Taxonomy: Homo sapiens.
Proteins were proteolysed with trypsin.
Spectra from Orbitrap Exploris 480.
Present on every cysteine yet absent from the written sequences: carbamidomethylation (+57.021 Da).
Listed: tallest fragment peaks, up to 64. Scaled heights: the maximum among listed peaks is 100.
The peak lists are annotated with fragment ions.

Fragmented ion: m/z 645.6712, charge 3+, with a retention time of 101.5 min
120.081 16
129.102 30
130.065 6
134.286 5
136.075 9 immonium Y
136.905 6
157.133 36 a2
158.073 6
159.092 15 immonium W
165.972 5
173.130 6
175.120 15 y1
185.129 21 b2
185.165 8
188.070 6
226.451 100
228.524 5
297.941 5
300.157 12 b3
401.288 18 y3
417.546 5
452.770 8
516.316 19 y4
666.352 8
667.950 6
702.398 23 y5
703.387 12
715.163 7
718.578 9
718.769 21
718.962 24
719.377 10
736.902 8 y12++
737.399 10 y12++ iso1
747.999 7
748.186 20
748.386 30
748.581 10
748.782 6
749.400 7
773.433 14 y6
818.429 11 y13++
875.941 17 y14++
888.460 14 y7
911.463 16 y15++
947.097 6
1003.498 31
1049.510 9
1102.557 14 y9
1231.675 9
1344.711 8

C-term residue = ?
Arginine, i.e. R.

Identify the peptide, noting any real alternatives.
LADYKNKVDDAWDLLR
Match probability: 99%
Next best: none in contention